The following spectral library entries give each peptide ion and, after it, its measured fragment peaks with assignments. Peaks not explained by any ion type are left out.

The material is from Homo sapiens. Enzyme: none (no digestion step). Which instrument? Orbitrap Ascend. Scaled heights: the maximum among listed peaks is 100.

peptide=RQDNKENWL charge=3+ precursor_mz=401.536
132.102  17 = y1
159.092  54 = W immonium
268.141  4 = b2-17
285.167  10 = b2
383.168  5 = b3-17
497.210  6 = b4-17
514.237  46 = b4
625.306  9 = b5-17
642.333  18 = b5
753.365  33 = b6-18
771.377  29 = b6
868.387  19 = b7-17
885.420  34 = b7
1043.502  100 = a8
1054.469  38 = b8-17
1071.495  11 = b8
How sure: high

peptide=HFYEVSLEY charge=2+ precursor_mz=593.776
110.072  20 = H immonium
120.081  71 = F immonium
136.076  66 = Y immonium
182.081  82 = y1
257.141  20 = a2
285.135  27 = b2
293.113  73 = y2-18
373.167  20 = b6-18^2
577.239  33 = b4
676.310  31 = b5
745.331  100 = b6-18
763.346  39 = b6
876.427  31 = b7
1005.469  46 = b8
How sure: high

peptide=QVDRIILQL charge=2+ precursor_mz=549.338
132.102  19 = y1
200.140  11 = a2
228.135  11 = b2
242.150  62 = y2-18
243.134  33 = y2-17
260.161  13 = y2
482.235  10 = b4-17
483.792  6 = b8^2
499.264  10 = b4
595.320  34 = b5-17
612.348  12 = b5
707.424  23 = b6-18
708.405  74 = b6-17
725.432  62 = b6
810.520  12 = a7
820.505  45 = b7-18
821.489  47 = b7-17
838.517  100 = b7
870.544  18 = y7
948.564  71 = b8-18
949.547  18 = b8-17
966.569  26 = b8
How sure: high